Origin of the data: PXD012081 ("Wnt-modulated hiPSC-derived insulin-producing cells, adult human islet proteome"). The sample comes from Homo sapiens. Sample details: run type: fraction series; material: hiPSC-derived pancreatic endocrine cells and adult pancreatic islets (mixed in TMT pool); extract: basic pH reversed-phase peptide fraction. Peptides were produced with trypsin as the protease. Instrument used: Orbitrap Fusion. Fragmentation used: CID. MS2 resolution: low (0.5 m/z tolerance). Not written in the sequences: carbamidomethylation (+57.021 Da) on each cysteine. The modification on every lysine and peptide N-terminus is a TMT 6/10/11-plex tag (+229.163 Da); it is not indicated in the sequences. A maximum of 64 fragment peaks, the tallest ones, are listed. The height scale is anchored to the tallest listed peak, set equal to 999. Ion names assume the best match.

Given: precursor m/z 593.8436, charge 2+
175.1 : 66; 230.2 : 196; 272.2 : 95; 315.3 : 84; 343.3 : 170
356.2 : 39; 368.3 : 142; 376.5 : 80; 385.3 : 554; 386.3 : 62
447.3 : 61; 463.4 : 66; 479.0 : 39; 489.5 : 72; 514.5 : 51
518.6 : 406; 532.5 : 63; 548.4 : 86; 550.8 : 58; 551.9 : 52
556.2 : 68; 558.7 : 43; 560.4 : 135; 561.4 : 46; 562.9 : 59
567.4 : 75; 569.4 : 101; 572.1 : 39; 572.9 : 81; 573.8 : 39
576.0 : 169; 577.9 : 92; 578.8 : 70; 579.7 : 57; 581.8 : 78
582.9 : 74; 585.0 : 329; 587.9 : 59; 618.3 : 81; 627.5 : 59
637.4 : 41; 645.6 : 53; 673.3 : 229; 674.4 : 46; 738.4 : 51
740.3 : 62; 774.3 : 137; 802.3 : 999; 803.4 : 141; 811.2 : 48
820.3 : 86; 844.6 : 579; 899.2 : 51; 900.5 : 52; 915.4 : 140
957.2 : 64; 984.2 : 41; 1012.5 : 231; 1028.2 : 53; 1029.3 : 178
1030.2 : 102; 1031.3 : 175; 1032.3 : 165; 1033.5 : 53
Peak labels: [(175.1, "y1 +R"), (385.3, "y3 +PI"), (627.5, "y5 +LE"), (900.5, "y7 +CL"), (447.3, "b2 +GC"), (560.4, "b3 +L"), (673.3, "b4 +L"), (802.3, "b5 +E"), (899.2, "b6 +P"), (1012.5, "b7 +I"), (368.3, "y3-NH3"), (774.3, "a5"), (585.0, "precursor-H2O++"), (386.3, "y3 13C"), (561.4, "b3 13C"), (674.4, "b4 13C"), (803.4, "b5 13C")]
Ranking:
1. GCLLEPIR: very strong
Mods: only the fixed ones; Molecular formula: C49[13C]4H92N13[15N]O14S; Measured neutral mass: 1185.673 Da; Stretches of unproven order: none